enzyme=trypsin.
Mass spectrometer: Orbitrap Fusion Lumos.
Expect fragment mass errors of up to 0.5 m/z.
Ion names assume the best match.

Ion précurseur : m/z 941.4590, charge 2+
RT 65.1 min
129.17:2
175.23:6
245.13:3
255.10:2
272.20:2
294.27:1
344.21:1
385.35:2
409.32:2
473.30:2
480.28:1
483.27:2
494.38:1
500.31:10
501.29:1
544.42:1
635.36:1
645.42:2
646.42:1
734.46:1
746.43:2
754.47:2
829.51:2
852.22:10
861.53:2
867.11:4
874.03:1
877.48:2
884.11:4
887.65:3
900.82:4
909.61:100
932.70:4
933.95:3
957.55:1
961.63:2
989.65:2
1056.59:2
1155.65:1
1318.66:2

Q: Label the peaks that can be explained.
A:
- 175.23: y1
- 255.10: b2-NH3
- 272.20: b2
- 385.35: b3
- 483.27: b4-NH3
- 500.31: b4
- 501.29: b4 isotope
- 746.43: y7
- 861.53: b7
- 884.11: y15++
- 932.70: parent-H2O++
- 989.65: b8

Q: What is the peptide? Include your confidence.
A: DRLDYVVQM[+15.9949]TAQAAER [almost certain, 99%]

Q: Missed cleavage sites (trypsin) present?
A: 1 missed, following R2.